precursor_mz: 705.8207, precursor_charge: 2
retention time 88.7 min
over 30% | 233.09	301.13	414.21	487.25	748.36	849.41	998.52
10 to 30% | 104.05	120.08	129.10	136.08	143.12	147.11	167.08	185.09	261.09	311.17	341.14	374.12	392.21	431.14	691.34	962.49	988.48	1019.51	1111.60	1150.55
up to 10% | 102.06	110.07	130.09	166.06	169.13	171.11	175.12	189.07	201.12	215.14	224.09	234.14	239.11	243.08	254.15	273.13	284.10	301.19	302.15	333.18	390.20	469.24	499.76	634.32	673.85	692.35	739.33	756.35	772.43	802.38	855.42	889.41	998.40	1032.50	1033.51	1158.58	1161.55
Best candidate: EMMGLTGGFPGGEK
Probability correct: 99%
Formula: C60H95N15O20S2
Monoisotopic mass: 1409.6319 Da
Mass error: -3.6 ppm
Bonds covered: 11 of 13
Precursor neutral mass: 1409.627 Da
Order taken from the database: E1-M2, G12-E13
Matched peaks: 102.06 is a1, 104.05 is imm(M), 120.08 is imm(F), 129.10 is y1-H2O, 130.09 is y1-NH3, 143.12 is GL-CO internal, 147.11 is y1, 171.11 is GL internal, 189.07 is MG internal, 215.14 is LT internal, 233.09 is a2, 243.08 is b2-H2O, 261.09 is b2, 302.15 is MGL internal, 333.18 is y3, 341.14 is PGGE internal, 374.12 is b3-H2O, 390.20 is y4, 431.14 is b4-H2O, 469.24 is y5-H2O, 487.25 is y5, 634.32 is y6, 691.34 is y7, 748.36 is y8, 849.41 is y9, 962.49 is y10, 1019.51 is y11, 1150.55 is y12

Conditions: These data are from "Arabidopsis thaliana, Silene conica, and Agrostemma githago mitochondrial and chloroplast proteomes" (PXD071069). Experimental condition: organism: Arabidopsis thaliana; strain: Col-0; material: purified chloroplasts from rosette leaves; time: about 9 weeks after sowing; medium: potting mix, short day (10 h light); extract: PreOmics iST lysis, S-trap tryptic digest. Proteolysis was carried out with trypsin. Instrument used: Q Exactive HF. Fragmentation used: HCD.